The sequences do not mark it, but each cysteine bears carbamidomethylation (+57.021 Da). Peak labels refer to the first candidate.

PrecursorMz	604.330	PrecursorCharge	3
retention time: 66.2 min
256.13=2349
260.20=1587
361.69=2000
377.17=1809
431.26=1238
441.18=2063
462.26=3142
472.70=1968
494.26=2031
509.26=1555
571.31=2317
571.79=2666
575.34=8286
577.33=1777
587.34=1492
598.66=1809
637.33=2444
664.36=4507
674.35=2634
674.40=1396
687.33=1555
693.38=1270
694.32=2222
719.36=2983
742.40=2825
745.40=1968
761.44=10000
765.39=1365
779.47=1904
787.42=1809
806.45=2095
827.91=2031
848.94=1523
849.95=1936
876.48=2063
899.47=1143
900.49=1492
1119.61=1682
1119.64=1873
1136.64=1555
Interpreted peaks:
y2 +LK	260.20
y4 +SD	462.26
y5 +I	575.34
y6 +V	674.40
y7 +S	761.44
y11	1119.64
b8	876.48
b6-H2O	674.35
b7-H2O	787.42
prec-NH3+++	598.66
Putative peptide: ISKESFLASSSVISDLK
Estimated probability: 90%
Lower-ranked matches: none
Formula: C80H135N19O28
Calculated monoisotopic mass: 1809.9724 Da
Explained intensity: 37%
Backbone bonds with an ion: 7 of 16
Species: Flavobacterium johnsoniae
Measured neutral mass: 1809.968 Da
Order not shown by the fragments: I1-F6, L7-A8, S14-D15, L16-K17

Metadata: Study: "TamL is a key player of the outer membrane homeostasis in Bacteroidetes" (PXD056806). The biological source of the sample is Flavobacterium johnsoniae. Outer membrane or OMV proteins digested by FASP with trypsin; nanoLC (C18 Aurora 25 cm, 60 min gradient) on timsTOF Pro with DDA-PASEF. Sample details: medium: CYE medium. Proteins were cut into peptides with trypsin. Spectrometer: timsTOF Pro.